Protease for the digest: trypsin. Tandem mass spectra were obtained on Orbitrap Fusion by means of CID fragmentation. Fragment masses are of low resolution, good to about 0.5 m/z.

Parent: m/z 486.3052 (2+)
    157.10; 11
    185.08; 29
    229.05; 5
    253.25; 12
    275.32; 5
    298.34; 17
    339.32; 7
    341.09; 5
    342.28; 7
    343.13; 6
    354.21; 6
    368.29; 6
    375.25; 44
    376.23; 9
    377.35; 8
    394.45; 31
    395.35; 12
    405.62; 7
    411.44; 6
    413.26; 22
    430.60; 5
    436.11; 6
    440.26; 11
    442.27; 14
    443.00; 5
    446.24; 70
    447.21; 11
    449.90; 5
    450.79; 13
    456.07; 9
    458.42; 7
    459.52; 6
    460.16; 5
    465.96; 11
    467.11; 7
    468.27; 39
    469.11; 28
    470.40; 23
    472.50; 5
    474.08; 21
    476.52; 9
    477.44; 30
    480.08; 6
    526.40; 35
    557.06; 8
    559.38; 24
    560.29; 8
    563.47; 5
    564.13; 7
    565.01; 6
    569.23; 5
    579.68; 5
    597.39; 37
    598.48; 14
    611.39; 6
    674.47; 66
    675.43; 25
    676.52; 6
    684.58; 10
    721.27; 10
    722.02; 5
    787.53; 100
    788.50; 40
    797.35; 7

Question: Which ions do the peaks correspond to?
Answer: 375.25 y3 +SIR; 446.24 y4 +A; 559.38 y5 +L; 787.53 y7 +DL; 394.45 y7²⁺; 450.79 y8²⁺ +L; 185.08 b2 +AL; 413.26 b4 +DL; 526.40 b5 +L; 597.39 b6 +A; 797.35 b8 +SI; 157.10 a2 or y1-H2O; 477.44 precursor-H2O²⁺; 376.23 y3 isotope; 447.21 y4 isotope; 560.29 y5 isotope; 598.48 b6 isotope; 788.50 y7 isotope

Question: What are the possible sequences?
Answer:
1. ALDLLASIR	95%

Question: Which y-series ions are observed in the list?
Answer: y3, y4, y5, y7 and y8.

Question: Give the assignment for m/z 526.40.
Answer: Ion: b5. m/z: 526.40. Corresponds to the first 5 residues (ALDLL), charge 1+.